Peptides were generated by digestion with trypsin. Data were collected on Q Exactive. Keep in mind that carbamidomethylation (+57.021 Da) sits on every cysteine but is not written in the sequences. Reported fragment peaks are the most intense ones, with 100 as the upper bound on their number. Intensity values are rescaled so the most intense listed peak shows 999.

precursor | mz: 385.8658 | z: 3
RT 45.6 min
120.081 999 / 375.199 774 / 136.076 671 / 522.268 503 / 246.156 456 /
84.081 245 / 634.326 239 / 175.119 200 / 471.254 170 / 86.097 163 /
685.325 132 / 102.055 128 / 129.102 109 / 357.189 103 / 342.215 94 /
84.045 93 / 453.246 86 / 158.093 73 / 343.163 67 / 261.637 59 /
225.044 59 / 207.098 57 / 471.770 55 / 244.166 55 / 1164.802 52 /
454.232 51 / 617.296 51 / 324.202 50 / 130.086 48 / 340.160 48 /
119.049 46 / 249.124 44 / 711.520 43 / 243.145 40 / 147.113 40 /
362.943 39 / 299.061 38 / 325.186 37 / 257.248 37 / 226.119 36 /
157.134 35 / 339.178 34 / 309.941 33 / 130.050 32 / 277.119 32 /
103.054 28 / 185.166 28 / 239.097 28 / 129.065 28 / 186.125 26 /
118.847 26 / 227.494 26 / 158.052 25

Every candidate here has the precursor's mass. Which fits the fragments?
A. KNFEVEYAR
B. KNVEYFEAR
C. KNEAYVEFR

Final answer: B, KNVEYFEAR. Matched b and y ions stand at 3 for A, 11 for B and 4 for C.

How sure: secure, 99%
Peak annotations: y1 175.119 | y2 246.156 | y3 375.199 | y4 522.268 | y4(2+) 261.637 | y5 685.325 | y5(2+) 343.163 | b2 243.145 | b3 342.215 | b4 471.254 | b5 634.326 | y1-NH3 158.093 | y3-H2O 357.189 | b2-NH3 226.119 | b3-H2O 324.202 | b3-NH3 325.186 | b4-H2O 453.246 | b4-NH3 454.232 | b5-NH3 617.296 | int FE-CO 249.124 | int FE 277.119 | immonium E-H2O 84.045 | immonium K-NH3 84.081 | immonium E 102.055 | immonium F 120.081 | immonium Y 136.076